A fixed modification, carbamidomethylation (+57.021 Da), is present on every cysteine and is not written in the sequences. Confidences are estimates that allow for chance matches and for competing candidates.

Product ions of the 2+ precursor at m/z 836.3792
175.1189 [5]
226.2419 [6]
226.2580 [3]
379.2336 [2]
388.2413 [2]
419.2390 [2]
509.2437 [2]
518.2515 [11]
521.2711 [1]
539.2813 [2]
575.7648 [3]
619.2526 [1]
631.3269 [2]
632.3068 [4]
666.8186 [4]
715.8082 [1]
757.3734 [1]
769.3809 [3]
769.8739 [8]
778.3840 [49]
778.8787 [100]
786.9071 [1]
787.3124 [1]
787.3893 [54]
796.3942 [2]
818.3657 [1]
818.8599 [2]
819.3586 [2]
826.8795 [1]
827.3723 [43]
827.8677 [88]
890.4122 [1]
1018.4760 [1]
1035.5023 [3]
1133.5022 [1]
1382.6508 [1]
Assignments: 175.1189 [y1+], 388.2413 [y3+], 631.3269 [y5+], 1035.5023 [y8+], 518.2515 [y8++], 575.7648 [y9++], 632.3068 [y10++], 715.8082 [y11++], 890.4122 [y7-NH3+], 1018.4760 [y8-NH3+], 509.2437 [y8-H2O++], 1133.5022 [y9-NH3+], 666.8186 [y11-H3PO4++], 539.2813 [b5-H3PO4+], 619.2526 [b5-H2O+], 787.3893 [precursor-H3PO4++], 827.3723 [precursor-H2O++], 827.8677 [precursor-NH3++]
Assignment: QLS(ph)IDQFENEGRR
Confidence in the match: high, 99%
PTMs: phosphorylation on S3 | Formula: C66H107N22O27P | Theoretical neutral mass: 1670.7414 Da | Intensity explained: 55% | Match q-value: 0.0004

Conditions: Biological source: Arabidopsis thaliana. The sample: strain: Col-0; genotype: wild type; material: root; treatment: abscisic acid (ABA); dose: 50 µM; time: 0 min; extract: phosphopeptide enrichment (HAMMOC). Proteins were subjected to digestion with trypsin. Run on Q Exactive, fragmented with HCD.